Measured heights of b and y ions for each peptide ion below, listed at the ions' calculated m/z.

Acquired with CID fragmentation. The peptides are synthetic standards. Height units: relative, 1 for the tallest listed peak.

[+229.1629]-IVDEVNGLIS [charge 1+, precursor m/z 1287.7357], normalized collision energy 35
442.323; 0.02 b2
557.350; 0.18 b3
686.392; 0.12 b4
785.461; 0.15 b5
899.504; 0.16 b6
956.525; 0.19 b7
1069.609; 0.75 b8
1182.693; 1.00 b9

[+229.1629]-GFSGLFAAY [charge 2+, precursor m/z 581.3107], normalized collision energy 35
182.081; 0.25 y1
253.118; 0.37 y2
324.155; 0.12 y3
471.224; 0.25 y4
691.398; 0.37 b5
838.466; 0.37 b6
909.503; 1.00 b7
980.540; 0.62 b8

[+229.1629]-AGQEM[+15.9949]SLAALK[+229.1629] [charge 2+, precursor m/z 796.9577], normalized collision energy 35
301.207; 0.17 b1
358.229; 0.11 b2
376.276; 1.00 y1
416.279; 0.09 y6^2
486.287; 0.28 b3
489.360; 0.59 y2
560.397; 0.70 y3
615.330; 0.57 b4
631.434; 0.56 y4
744.518; 0.25 y5
762.365; 0.09 b5
831.550; 0.28 y6
849.397; 0.07 b6
962.481; 0.27 b7
978.586; 0.20 y7
1033.519; 0.35 b8
1104.556; 0.35 b9
1107.628; 0.14 y8
1217.640; 0.50 b10
1235.687; 0.05 y9
1292.708; 0.21 y10

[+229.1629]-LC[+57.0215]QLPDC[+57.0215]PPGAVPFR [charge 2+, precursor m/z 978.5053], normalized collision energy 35
343.254; 0.06 b1
419.240; 0.08 y3
420.740; 0.02 y8^2
503.285; 0.09 b2
518.309; 0.03 y4
589.346; 0.02 y5
631.344; 0.31 b3
646.367; 0.03 y6
743.420; 0.07 y7
744.428; 0.47 b4
840.473; 0.23 y8
841.480; 0.08 b5
956.507; 0.87 b6
1000.503; 1.00 y9
1115.530; 0.03 y10
1116.538; 0.18 b7
1212.583; 0.67 y11
1213.591; 0.28 b8
1325.667; 0.10 y12
1367.665; 0.01 b10
1438.702; 0.05 b11
1453.726; 0.04 y13
1537.770; 0.13 b12
1613.756; 0.13 y14
1781.892; 0.03 b14

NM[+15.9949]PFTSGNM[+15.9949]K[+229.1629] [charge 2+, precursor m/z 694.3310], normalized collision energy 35
262.086; 0.15 b2
359.138; 0.01 b3
376.276; 0.06 y1
441.731; 0.02 y6^2
506.207; 0.06 b4
523.311; 0.04 y2
563.792; 1.00 y8^2
607.254; 0.06 b5
637.354; 0.12 y3
751.308; 0.02 b7
781.408; 0.24 y5
865.351; 0.02 b8
882.455; 0.22 y6
1012.386; 0.02 b9
1029.524; 0.03 y7
1126.576; 0.56 y8

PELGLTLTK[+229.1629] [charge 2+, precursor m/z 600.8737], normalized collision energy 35
227.103; 0.19 b2
340.187; 0.22 b3
376.276; 0.62 y1
397.208; 0.11 b4
477.323; 1.00 y2
487.826; 0.26 y7^2
510.292; 0.39 b5
552.347; 0.03 y8^2
590.407; 0.55 y3
611.340; 0.14 b6
691.455; 1.00 y4
724.424; 0.24 b7
804.539; 0.13 y5
825.472; 0.15 b8
861.561; 0.32 y6
974.645; 0.21 y7
1103.687; 0.01 y8

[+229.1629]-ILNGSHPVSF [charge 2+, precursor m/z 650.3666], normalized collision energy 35
253.118; 0.06 y2
343.254; 0.03 b1
426.250; 0.41 b6^2
449.239; 0.36 y4
456.338; 0.02 b2
474.777; 0.15 b7^2
524.311; 0.98 b8^2
567.827; 0.61 b9^2
570.381; 0.03 b3
586.298; 0.03 y5
627.403; 0.07 b4
714.435; 0.22 b5
730.352; 0.01 y7
844.395; 0.01 y8
851.494; 1.00 b6
957.479; 0.02 y9

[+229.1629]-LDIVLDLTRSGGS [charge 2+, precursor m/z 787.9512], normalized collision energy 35
343.254; 0.11 b1
458.281; 0.67 b2
463.226; 0.03 y5
564.274; 0.06 y6
571.365; 0.26 b3
616.828; 0.02 y12^2
634.892; 0.24 b9^2
670.434; 0.38 b4
677.358; 1.00 y7
678.408; 0.36 b10^2
706.919; 0.30 b11^2
735.430; 0.34 b12^2
792.385; 0.01 y8
898.545; 0.95 b6
905.469; 0.20 y9
1004.537; 0.18 y10
1011.629; 0.09 b7
1112.676; 0.08 b8
1117.621; 0.47 y11
1232.648; 0.21 y12

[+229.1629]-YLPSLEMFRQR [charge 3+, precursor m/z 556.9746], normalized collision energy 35
175.119; 0.15 y1
230.143; 0.20 y3^2
303.178; 0.22 y2
303.677; 0.08 y4^2
369.197; 1.00 y5^2
393.234; 0.38 b1
433.719; 0.13 y6^2
459.279; 0.06 y3
490.261; 0.14 y7^2
506.318; 0.92 b2
533.777; 0.09 y8^2
582.303; 0.61 y9^2
603.370; 0.03 b3
606.347; 0.11 y4
638.845; 0.49 y10^2
683.873; 0.81 b9^2
690.402; 0.97 b4
737.388; 0.22 y5
747.902; 1.00 b10^2
803.486; 0.43 b5
866.430; 0.05 y6
932.529; 0.73 b6
1063.570; 0.09 b7
1163.599; 0.04 y9
1210.638; 0.01 b8